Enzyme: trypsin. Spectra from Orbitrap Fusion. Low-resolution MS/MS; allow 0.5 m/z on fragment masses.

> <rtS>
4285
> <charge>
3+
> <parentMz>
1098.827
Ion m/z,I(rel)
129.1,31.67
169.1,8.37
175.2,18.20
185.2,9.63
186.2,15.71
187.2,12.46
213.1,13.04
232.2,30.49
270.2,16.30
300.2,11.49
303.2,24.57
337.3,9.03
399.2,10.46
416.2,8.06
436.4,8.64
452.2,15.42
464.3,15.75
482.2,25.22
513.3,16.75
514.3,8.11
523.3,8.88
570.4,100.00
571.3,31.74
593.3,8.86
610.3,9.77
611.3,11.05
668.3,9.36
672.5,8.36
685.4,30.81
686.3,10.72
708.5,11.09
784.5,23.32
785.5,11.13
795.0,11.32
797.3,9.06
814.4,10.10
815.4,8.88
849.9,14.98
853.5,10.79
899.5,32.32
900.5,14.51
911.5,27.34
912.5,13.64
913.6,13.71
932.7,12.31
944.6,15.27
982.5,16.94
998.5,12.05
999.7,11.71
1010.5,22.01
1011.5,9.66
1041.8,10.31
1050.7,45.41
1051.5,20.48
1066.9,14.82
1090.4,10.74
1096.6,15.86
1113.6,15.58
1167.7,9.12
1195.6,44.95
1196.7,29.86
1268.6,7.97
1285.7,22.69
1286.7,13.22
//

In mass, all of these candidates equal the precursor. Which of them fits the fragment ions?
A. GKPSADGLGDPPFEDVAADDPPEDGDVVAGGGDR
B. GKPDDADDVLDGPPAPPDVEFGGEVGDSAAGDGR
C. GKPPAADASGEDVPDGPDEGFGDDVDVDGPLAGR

The answer is GKPPAADASGEDVPDGPDEGFGDDVDVDGPLAGR, option C. The number of matched b and y ions is 5 for A, 10 for B and 19 for C.

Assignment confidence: firm, 99%
Matched peaks: y1+ = 175.2, y2+ = 232.2, y3+ = 303.2, y4+ = 416.2, y5+ = 513.3, y6+ = 570.4, y7+ = 685.4, y8+ = 784.5, y9+ = 899.5, y10+ = 998.5, y11+ = 1113.6, y13+ = 1285.7, y19++ = 944.6, y21++ = 1050.7, b2+ = 186.2, b8+ = 708.5, b13+ = 1195.6, y13-NH3+ = 1268.6, b2-NH3+ = 169.1, b12+ or y11-NH3+ = 1096.6, y6+ M+1 = 571.3, y7+ M+1 = 686.3, y8+ M+1 = 785.5, y9+ M+1 = 900.5, b13+ M+1 = 1196.7, y13+ M+1 = 1286.7